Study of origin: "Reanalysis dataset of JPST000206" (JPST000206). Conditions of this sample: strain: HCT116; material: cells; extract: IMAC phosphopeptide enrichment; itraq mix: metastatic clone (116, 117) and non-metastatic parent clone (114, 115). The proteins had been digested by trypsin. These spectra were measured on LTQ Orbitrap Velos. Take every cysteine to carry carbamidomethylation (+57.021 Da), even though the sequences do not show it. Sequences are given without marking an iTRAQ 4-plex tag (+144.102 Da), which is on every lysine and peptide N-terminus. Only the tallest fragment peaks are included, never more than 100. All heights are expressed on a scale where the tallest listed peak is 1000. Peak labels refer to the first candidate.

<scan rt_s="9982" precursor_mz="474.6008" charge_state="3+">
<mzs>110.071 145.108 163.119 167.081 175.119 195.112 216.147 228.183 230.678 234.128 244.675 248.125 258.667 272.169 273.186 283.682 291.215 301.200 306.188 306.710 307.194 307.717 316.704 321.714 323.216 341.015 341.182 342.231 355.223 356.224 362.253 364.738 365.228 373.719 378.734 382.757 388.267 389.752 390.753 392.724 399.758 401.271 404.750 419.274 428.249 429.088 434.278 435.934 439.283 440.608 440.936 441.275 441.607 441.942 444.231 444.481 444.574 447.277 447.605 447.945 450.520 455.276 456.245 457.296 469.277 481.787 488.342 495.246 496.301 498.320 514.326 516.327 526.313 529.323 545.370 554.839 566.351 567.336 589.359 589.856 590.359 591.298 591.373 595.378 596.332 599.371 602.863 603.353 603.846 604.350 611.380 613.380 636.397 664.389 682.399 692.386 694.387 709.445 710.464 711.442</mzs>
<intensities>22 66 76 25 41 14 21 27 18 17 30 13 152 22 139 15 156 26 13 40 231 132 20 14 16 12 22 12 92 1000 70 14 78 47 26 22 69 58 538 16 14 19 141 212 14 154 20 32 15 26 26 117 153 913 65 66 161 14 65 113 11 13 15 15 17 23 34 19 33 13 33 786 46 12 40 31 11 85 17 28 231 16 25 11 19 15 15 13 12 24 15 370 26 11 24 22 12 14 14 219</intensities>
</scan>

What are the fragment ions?
291.215: y1+ +K | 362.253: y2+ +A | 419.274: y3+ +G | 516.327: y4+ +P | 258.667: y4++ | 613.380: y5+ +P | 307.194: y5++ | 216.147: b1+ +A | 488.342: b2+ +K | 244.675: b2++ | 545.370: b3+ +G | 273.186: b3++ | 321.714: b4++ +P | 498.320: y4-H2O+ | 682.399: y6-H3PO4+ | 554.839: y9-H3PO4++ | 711.442: b5-H3PO4+ | 356.224: b5-H3PO4++ | 404.750: b6-H3PO4++ | 481.787: b8-H3PO4++ | 441.942: precursor-H3PO4+++ | 195.112: int(PP) | 145.108: tag ion

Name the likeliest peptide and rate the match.
AKGPS(ph)PPGAK
Confidence: 99%

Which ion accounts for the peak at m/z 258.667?
For m/z 258.667, the assignment is y4++: the last 4 residues (PGAK), charge 2+.